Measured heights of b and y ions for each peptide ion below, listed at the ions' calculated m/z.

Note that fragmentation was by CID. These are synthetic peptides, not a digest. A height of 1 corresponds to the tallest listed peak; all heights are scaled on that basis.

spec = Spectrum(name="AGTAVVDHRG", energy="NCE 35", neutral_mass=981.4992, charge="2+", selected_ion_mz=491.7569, masses=[230.114,232.140,292.151,301.151,341.685,369.199,376.190,377.204,400.219,427.728,454.241,456.238,484.226,499.287,583.295,614.314,682.363,751.373,753.400], heights=[0.08,0.04,0.06,0.14,0.04,0.86,0.02,0.17,0.44,0.57,0.50,0.16,0.46,0.05,1.00,0.12,0.74,0.02,0.10], label=["b3","y2","y5^2","b4","y6^2","y3","b8^2","y7^2","b5","y8^2","b9^2","y9^2","y4","b6","y5","b7","y6","b8","y7"])

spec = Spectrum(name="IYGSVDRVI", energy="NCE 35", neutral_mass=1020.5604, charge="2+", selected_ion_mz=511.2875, masses=[231.170,277.155,334.176,373.214,387.271,396.206,421.208,445.740,454.745,502.298,520.277,601.367,635.304,688.399,745.420,791.405,890.473,908.484], heights=[0.02,0.25,0.06,0.03,0.05,0.01,0.05,0.26,0.20,0.94,0.02,0.14,0.03,0.09,1.00,0.05,0.07,0.09], label=["y2","b2","b3","y7^2","y3","b7^2","b4","b8^2","y8^2","y4","b5","y5","b6","y6","y7","b7","b8","y8"])

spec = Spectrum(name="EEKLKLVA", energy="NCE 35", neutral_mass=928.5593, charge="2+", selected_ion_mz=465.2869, masses=[189.123,259.092,302.207,314.687,336.244,371.229,387.187,400.766,420.763,430.302,500.271,543.386,628.366,671.481,741.451,800.524,840.519], heights=[0.19,0.06,0.06,0.38,0.34,0.06,0.06,1.00,0.75,0.28,0.09,0.31,0.12,0.41,0.09,0.03,0.03], label=["y2","b2","y3","b5^2","y6^2","b6^2","b3","y7^2","b7^2","y4","b4","y5","b5","y6","b6","y7","b7"])

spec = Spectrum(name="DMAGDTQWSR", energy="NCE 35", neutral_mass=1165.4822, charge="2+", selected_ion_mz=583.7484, masses=[175.119,247.075,262.151,318.112,339.172,375.133,425.196,448.230,460.715,490.160,526.235,576.289,591.208,677.337,719.266,792.363,849.385,905.346,920.422,992.378], heights=[0.04,0.43,0.17,0.30,0.30,0.15,0.02,0.32,0.70,0.17,0.13,0.21,0.04,0.32,0.17,0.21,0.92,0.19,1.00,0.08], label=["y1","b2","y2","b3","y5^2","b4","y7^2","y3","y8^2","b5","y9^2","y4","b6","y5","b7","y6","y7","b8","y8","b9"])

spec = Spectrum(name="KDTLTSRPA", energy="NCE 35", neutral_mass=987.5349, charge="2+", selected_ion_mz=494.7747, masses=[187.108,244.129,343.209,345.177,373.214,401.725,430.241,450.251,458.261,531.289,559.309,644.373,646.341,745.420,802.442,860.447], heights=[0.11,0.16,0.04,0.07,0.08,0.12,0.22,0.08,0.09,0.54,0.04,0.23,0.03,0.64,0.14,1.00], label=["y2","b2","y3","b3","y7^2","b7^2","y4","b8^2","b4","y5","b5","y6","b6","y7","b7","y8"])

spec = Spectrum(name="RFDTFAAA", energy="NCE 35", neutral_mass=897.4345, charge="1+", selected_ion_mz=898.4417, masses=[304.177,419.204,520.251,667.320,738.357,742.341,809.394], heights=[0.09,1.00,0.16,0.07,0.35,0.01,0.65], label=["b2","b3","b4","b5","b6","y7","b7"])

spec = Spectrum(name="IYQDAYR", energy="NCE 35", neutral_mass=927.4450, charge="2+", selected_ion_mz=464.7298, masses=[175.119,277.155,326.656,338.182,405.213,408.188,409.219,520.240,524.246,591.277,652.305,754.341,815.368], heights=[0.02,0.33,0.07,0.05,0.12,0.09,0.06,0.03,0.34,0.02,1.00,0.02,0.12], label=["y1","b2","y5^2","y2","b3","y6^2","y3","b4","y4","b5","y5","b6","y6"])